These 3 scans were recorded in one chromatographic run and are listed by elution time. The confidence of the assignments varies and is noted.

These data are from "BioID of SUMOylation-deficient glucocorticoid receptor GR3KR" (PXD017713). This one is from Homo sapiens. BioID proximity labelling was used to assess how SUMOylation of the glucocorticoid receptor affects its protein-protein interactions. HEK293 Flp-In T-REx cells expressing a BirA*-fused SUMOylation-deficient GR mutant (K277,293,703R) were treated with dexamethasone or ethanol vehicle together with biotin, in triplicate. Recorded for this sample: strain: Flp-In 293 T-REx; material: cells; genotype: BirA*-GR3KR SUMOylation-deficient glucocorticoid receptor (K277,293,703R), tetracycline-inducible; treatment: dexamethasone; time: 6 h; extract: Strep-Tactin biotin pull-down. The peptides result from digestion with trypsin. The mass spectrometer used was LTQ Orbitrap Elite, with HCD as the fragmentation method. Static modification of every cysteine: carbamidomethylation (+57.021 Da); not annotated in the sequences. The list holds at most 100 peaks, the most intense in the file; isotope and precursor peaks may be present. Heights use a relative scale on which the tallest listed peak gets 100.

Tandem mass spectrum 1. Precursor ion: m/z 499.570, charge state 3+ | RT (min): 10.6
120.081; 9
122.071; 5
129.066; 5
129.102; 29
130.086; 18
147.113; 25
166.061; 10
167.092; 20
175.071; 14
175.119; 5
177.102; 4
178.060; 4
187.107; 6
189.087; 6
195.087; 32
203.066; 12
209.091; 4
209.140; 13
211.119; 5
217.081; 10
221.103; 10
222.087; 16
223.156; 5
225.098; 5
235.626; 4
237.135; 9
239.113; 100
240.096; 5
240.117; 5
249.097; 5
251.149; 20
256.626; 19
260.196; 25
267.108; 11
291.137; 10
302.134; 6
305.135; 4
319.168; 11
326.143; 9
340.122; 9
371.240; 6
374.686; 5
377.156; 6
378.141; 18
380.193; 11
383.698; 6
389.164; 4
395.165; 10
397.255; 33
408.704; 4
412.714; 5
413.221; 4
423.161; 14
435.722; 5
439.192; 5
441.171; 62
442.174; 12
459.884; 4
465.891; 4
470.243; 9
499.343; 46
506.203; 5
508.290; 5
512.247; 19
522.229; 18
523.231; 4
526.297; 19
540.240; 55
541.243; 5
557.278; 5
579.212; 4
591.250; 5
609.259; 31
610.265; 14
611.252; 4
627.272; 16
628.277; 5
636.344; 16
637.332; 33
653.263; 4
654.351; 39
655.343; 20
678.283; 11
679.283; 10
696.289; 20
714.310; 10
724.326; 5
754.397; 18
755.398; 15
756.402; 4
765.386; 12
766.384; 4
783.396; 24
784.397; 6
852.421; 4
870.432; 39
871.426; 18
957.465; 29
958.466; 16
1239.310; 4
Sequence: THSDVSSEQQ(deam)HLK, good
Interpreted peaks: 239.113 is b(2), 441.171 is b(4), 540.240 is b(5), 654.351 is y(5), 870.432 is y(7), 397.255 is y(3), 637.332 is y(5)-NH3, 609.259 is b(6)-H2O, 129.102 is y(1)-H2O, 957.465 is y(8), 147.113 is y(1), 260.196 is y(2), 783.396 is y(6), 251.149 is HL internal, 696.289 is b(7)-H2O, 512.247 is a(5), 526.297 is y(4), 130.086 is y(1)-NH3, 522.229 is b(5)-H2O, 627.272 is b(6), 958.466 is y(8) M+1, 423.161 is b(4)-H2O, 175.071 is SS internal, 610.265 is b(6)-H2O M+1, 442.174 is b(4) M+1, 203.066 is SD internal, 765.386 is y(6)-H2O, 380.193 is Q(deam)HL internal, 267.108 is Q(deam)H internal, 319.168 is y(5)-NH3^2+, 221.103 is b(2)-H2O, 395.165 is QQ(deam)H internal, 714.310 is b(7), 217.081 is SE internal, 340.122 is HSD internal, 326.143 is b(3), 189.087 is SE-CO internal, 302.134 is SDV internal, 784.397 is y(6) M+1, 187.107 is VS internal, 541.243 is b(5) M+1, 508.290 is y(4)-H2O, 240.117 is b(2) M+1, 435.722 is y(7)^2+, 225.098 is HS internal, 211.119 is a(2), 628.277 is b(6) M+1, 439.192 is HSDV internal, 223.156 is HL-CO internal, 523.231 is b(5)-H2O M+1, 852.421 is y(7)-H2O, 305.135 is b(6)-H2O^2+, 389.164 is SDVS internal, 766.384 is y(6)-H2O M+1

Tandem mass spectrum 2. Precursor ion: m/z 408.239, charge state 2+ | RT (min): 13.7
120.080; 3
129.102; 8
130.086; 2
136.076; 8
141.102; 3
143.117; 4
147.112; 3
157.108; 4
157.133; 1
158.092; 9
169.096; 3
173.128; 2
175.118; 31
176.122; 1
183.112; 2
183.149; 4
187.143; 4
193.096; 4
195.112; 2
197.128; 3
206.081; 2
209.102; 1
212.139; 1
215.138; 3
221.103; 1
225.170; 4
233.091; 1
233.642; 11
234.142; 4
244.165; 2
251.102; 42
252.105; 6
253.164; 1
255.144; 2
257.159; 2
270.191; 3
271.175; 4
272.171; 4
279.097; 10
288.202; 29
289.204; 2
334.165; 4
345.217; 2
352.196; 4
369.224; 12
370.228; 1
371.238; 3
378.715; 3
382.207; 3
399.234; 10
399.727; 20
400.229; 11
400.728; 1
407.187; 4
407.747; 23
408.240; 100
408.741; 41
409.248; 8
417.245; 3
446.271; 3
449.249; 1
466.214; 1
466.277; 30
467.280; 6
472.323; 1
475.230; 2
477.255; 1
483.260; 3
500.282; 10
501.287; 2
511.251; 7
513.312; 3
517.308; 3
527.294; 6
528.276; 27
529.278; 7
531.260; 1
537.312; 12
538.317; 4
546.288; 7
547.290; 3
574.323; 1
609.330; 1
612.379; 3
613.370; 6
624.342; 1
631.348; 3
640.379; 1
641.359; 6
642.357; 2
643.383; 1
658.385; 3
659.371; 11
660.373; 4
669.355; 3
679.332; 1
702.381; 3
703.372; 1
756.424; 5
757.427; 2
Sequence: KAAQELR, tentative; or AAQKEIR, speculative
Interpreted peaks for the first candidate: 408.240 is parent^2+, 408.741 is parent^2+ M+1, 175.118 is y(1), 288.202 is y(2), 528.276 is b(5), 399.727 is parent-NH3^2+, 400.229 is parent-NH3^2+ M+1, 500.282 is a(5), 399.234 is b(4), 158.092 is y(1)-NH3, 529.278 is b(5) M+1, 511.251 is b(5)-NH3, 641.359 is b(6), 527.294 is y(4)-H2O, 157.108 is y(1)-H2O, 271.175 is b(3), 417.245 is y(3), 382.207 is b(4)-NH3, 270.191 is y(2)-H2O, 371.238 is a(4), 289.204 is y(2) M+1, 501.287 is a(5) M+1, 642.357 is b(6) M+1, 183.112 is b(2)-NH3, 253.164 is b(3)-H2O, 400.728 is parent-NH3^2+ M+2, 176.122 is y(1) M+1

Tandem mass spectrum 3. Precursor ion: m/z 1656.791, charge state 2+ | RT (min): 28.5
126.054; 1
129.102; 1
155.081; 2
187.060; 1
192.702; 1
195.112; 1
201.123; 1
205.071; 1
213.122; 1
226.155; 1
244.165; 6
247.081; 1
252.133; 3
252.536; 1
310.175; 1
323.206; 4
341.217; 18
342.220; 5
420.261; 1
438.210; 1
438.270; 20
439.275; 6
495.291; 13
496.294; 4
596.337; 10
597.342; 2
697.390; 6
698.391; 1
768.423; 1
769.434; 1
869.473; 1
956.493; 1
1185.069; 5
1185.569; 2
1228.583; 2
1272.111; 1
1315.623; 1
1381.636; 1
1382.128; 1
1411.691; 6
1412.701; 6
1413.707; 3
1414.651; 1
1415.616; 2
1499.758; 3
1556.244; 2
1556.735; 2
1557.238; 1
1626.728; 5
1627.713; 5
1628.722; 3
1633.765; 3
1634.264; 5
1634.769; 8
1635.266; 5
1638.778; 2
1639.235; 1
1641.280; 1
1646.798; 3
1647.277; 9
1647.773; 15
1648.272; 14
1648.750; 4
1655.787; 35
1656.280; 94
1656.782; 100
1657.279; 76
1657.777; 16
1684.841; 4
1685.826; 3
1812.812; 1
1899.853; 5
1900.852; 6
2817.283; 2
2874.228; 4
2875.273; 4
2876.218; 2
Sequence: TVFSNGYSSPSMRPDVSSPPSSSSTATTGPPPK picked at isotope +2, good
Interpreted peaks: 438.270 is y(4), 341.217 is y(3), 1647.773 is parent-NH3^2+ M+1, 1648.272 is parent-NH3^2+ M+2, 495.291 is y(5), 596.337 is y(6), 1647.277 is parent-NH3^2+, 1411.691 is y(15), 1900.852 is b(18) M+1, 1412.701 is y(15) M+1, 244.165 is y(2), 697.390 is y(7), 439.275 is y(4) M+1, 1626.728 is b(15), 342.220 is y(3) M+1, 1899.853 is b(18), 323.206 is y(3)-H2O, 1684.841 is y(18), 496.294 is y(5) M+1, 252.133 is GPP internal, 1413.707 is y(15) M+2, 1646.798 is parent-H2O^2+, 597.342 is y(6) M+1, 155.081 is GP internal, 1414.651 is b(13), 956.493 is y(10), 1812.812 is b(17), 698.391 is y(7) M+1, 869.473 is y(9), 201.123 is b(2), 420.261 is y(4)-H2O, 1382.128 is y(28)^2+ M+1, 129.102 is y(1)-H2O, 226.155 is y(2)-H2O, 1381.636 is y(28)^2+, 195.112 is PP internal, 768.423 is y(8)